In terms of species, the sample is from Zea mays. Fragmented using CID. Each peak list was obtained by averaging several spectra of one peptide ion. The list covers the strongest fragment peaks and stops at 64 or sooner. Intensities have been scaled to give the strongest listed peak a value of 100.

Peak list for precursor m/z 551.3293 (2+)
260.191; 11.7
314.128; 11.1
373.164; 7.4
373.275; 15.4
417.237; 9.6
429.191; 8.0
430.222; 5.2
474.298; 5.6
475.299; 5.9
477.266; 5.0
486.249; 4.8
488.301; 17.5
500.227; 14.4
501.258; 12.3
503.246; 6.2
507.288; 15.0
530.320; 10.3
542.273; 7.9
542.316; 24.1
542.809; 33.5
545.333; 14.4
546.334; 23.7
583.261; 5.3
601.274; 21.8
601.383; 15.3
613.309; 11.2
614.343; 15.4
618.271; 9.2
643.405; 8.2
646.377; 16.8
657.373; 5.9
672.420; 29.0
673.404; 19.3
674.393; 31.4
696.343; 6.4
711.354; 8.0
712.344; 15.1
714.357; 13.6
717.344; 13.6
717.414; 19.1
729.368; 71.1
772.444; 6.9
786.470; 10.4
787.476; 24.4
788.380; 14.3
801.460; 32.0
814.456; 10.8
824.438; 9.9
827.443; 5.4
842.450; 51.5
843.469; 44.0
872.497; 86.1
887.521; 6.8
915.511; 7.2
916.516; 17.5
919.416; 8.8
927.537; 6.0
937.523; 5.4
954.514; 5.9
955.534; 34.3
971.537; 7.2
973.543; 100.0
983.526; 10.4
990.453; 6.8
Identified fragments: 260.191 (y2), 373.275 (y3), 488.301 (y4), 601.383 (y5), 672.420 (y6), 801.460 (y7), 872.497 (y8), 973.543 (y9), 430.222 (b4), 501.258 (b5), 614.343 (b6), 729.368 (b7), 842.450 (b8), 955.534 (b9), 711.354 (b7-H2O), 712.344 (b7-NH3), 824.438 (b8-H2O), 937.523 (b9-H2O), 814.456 (a8), 927.537 (a9), 542.316 (precursor-H2O^2), 542.809 (precursor-NH3^2), 373.164 (TAEA internal), 429.191 (EAID internal)
Putative peptide: KTAEAIDILK [very high, 99%]
PTMs: none; Formula: C49H88N12O16; Source protein: Phenylalanine/tyrosine ammonia-lyase (PAL1, Q8VXG7); Order not shown by the fragments: none